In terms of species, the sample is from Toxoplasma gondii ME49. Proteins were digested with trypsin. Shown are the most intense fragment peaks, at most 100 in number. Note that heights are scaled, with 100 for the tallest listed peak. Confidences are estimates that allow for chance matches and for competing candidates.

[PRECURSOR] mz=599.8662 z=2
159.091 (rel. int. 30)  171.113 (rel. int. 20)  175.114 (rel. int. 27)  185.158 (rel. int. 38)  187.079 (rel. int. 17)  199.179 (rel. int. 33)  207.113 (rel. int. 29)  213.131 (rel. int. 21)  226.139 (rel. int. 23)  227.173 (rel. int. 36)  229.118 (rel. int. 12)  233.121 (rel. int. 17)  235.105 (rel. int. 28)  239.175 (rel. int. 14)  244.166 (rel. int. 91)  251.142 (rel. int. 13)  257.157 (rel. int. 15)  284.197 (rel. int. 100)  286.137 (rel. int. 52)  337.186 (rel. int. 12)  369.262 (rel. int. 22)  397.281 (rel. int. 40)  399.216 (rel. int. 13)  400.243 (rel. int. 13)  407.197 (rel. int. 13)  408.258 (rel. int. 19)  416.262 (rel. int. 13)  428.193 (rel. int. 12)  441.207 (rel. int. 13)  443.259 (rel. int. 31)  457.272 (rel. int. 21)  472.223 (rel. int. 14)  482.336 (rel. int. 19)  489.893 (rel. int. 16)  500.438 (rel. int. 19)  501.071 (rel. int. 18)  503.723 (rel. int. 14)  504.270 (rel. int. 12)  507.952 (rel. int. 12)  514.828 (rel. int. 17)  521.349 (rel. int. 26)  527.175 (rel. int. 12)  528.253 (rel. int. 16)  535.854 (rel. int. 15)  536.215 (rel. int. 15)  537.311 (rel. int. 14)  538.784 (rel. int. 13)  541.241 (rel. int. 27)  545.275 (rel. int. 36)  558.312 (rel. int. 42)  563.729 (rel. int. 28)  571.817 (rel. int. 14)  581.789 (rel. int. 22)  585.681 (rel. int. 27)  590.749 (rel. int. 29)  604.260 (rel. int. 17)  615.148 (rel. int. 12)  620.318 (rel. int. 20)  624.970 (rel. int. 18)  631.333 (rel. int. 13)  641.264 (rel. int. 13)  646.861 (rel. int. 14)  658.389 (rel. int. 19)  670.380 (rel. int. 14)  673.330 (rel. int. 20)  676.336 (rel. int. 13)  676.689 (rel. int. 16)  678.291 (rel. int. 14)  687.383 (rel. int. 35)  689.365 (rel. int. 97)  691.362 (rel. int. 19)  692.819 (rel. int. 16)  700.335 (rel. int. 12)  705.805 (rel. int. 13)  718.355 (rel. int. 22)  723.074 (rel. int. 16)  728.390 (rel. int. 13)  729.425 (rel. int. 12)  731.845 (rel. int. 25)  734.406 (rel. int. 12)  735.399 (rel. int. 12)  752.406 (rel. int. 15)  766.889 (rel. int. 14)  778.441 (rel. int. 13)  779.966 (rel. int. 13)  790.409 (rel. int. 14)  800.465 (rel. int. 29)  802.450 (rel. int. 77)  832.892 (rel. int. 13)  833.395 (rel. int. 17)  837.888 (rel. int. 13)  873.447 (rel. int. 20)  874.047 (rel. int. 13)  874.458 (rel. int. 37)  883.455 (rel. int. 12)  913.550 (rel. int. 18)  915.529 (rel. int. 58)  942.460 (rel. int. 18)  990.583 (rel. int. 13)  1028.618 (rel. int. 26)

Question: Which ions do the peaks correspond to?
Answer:
244.166  y2 +PK
457.272  y5 +GGV
689.365  y7 +MT
802.450  y8 +L
915.529  y9 +L
1028.618  y10 +L
171.113  b2 +GI
284.197  b3 +L
397.281  b4 +L

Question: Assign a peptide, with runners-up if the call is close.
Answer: {"GILLLMTGGVPK": "99%"}

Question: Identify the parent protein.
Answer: DNA replication licensing factor MCM6 (TGME49_219860, S8EUC0), residues 458 to 469.